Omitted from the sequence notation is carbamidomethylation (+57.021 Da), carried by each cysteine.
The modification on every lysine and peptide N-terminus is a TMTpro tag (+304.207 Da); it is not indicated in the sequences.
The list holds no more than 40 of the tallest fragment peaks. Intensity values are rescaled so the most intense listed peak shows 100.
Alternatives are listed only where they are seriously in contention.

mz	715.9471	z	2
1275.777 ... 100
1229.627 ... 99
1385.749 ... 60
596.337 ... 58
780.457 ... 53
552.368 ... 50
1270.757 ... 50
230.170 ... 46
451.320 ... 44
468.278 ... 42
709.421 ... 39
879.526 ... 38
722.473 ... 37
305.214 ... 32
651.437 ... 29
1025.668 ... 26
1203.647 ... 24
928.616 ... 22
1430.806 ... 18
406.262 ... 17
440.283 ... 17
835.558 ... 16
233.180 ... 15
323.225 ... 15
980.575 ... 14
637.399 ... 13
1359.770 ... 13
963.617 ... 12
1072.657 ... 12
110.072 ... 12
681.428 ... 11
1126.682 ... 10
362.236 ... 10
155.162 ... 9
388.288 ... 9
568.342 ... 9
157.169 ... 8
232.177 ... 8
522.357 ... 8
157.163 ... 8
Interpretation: YQIAVTK, leaning; or YQLAVTK, doubtful
Precursor neutral mass: 1429.880 Da
Explained peaks (best match):
- 451.320: y1+ +K
- 552.368: y2+ +T
- 651.437: y3+ +V
- 722.473: y4+ +A
- 835.558: y5+ +I
- 963.617: y6+ +Q
- 468.278: b1+ +Y
- 596.337: b2+ +Q
- 709.421: b3+ +I
- 780.457: b4+ +A
- 879.526: b5+ +V
- 980.575: b6+ +T
- 440.283: a1+
- 568.342: a2+
- 681.428: a3+
- 305.214: intact tag

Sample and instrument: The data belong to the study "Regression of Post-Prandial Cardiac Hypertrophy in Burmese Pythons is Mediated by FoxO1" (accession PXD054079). Organism: Python bivittatus. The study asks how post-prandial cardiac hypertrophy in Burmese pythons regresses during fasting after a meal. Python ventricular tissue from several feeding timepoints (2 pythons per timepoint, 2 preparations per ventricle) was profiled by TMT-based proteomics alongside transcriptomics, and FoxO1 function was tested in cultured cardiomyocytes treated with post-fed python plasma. Recorded for this sample: material: heart ventricle tissue; mixed: pooled feeding timepoints (TMT multiplex). Enzyme used for proteolysis: trypsin. Instrument | Q Exactive HF-X. Multiply charged fragments may be listed at their singly charged m/z, since the data were charge-deconvoluted.